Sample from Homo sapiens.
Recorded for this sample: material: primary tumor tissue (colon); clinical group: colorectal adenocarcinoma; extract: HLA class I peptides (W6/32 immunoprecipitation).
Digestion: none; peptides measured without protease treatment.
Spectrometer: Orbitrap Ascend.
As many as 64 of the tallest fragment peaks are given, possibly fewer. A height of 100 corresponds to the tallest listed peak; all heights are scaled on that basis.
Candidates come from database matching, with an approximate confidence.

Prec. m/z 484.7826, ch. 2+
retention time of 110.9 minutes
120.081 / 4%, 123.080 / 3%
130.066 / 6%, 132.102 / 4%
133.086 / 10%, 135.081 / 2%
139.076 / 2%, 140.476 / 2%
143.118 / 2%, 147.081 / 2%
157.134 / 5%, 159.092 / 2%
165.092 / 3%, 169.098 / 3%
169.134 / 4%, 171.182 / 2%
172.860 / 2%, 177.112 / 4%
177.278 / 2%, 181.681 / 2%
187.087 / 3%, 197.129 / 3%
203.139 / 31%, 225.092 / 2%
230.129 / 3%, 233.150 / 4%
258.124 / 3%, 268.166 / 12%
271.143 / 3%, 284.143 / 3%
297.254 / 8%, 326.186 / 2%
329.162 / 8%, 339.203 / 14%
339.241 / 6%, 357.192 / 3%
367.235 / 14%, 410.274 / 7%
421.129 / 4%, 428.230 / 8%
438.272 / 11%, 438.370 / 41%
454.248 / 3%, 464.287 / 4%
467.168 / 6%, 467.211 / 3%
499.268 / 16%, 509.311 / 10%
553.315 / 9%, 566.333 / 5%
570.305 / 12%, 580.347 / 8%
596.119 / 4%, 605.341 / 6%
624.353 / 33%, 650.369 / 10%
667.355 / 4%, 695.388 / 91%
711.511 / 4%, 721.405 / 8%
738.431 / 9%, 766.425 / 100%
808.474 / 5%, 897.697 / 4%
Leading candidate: APVAVWAALA
Confidence: near certain, 99%
PTMs: none
Chemical formula: C47H73N11O11
Share of listed intensity explained: 60%
Precursor neutral mass: 967.551 Da
Residues whose order the peaks leave open: A1-P2, L9-A10
Ions assigned: 159.092 [imm. W]; 169.098 [b2]; 169.134 [internal PV-28]; 197.129 [internal PV]; 203.139 [y2]; 230.129 [internal WA-28]; 258.124 [internal WA]; 268.166 [b3]; 329.162 [internal WAA]; 339.203 [b4]; 357.192 [internal AVW]; 367.235 [internal PVAV]; 410.274 [a5]; 428.230 [internal AVWA]; 438.272 [b5]; 553.315 [internal PVAVW]; 624.353 [b6]; 695.388 [b7]; 738.431 [a8]; 766.425 [b8]